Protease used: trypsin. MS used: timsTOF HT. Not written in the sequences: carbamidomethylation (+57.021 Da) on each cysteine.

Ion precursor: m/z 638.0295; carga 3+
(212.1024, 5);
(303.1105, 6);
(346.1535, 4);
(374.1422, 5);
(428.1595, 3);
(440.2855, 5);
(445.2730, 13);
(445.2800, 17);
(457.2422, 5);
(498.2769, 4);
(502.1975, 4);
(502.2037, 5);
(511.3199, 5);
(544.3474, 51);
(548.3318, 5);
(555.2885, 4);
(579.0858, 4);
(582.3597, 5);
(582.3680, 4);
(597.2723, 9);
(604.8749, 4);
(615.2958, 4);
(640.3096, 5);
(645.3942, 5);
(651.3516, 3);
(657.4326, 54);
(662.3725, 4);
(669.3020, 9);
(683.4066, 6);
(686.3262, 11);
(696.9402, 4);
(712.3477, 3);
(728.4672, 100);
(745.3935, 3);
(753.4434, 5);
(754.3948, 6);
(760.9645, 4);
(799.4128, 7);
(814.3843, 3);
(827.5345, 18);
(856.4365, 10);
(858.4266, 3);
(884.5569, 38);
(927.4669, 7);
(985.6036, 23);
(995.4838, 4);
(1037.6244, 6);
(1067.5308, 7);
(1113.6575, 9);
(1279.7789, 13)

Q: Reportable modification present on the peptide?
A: The answer is no.

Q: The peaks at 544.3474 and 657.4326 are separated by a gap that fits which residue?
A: The difference is 113.0852, which corresponds to leucine or isoleucine (L/I), residue mass 113.0841.

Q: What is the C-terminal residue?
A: Lysine (K).

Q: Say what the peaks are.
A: y5 (445.2800), y6 (544.3474), y7 (657.4326), y8 (728.4672), y9 (827.5345), y10 (884.5569), y11 (985.6036), y13 (1113.6575), b3 (303.1105), b4 (374.1422), b5 (502.2037), b6 (615.2958), b7 (686.3262), b8 (799.4128), b9 (856.4365), b10 (927.4669), y13-H2O(2+) (548.3318), y14-H2O(2+) (604.8749), y15-H2O (1279.7789), y16-H2O(2+) (696.9402), y17-H2O(2+) (760.9645), b6-H2O (597.2723), b7-NH3 (669.3020), b12-H2O (1067.5308), a4 (346.1535)

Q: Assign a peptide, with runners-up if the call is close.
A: GMNAQLAIGATGVALVAAGVK (prob. 0.99)

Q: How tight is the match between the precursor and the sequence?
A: The m/z calculates to 638.0277, so the error is +2.9 ppm.

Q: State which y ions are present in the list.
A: y5, y6, y7, y8, y9, y10, y11 and y13.